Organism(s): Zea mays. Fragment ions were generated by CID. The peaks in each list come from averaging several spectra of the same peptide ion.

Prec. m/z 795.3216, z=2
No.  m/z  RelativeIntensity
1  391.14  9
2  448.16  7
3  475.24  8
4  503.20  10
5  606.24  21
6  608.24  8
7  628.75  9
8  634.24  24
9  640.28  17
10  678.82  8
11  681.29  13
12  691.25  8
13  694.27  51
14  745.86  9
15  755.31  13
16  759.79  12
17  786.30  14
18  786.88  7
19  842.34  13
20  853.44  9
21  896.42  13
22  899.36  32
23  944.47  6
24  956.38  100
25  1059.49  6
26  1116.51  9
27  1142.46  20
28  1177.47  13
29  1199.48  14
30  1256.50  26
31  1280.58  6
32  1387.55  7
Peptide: AMMGGWGGSDGYEGSK
Reliability: high
Could also be: none in contention
Calculated mass: 1588.6286 Da
Share of listed intensity explained: 76%
Cleavages seen: 10 of 15
Fragment matches: b4 at 391.14; b5 at 448.16; a6 at 606.24; y13++ at 628.75; b6 at 634.24; y6 at 640.28; b7 at 691.25; y14++ at 694.27; y7 at 755.31; y15++ at 759.79; p-H2O++ at 786.30; y8 at 842.34; y9 at 899.36; y10 at 956.38; y11 at 1142.46; y12 at 1199.48; y13 at 1256.50; y14 at 1387.55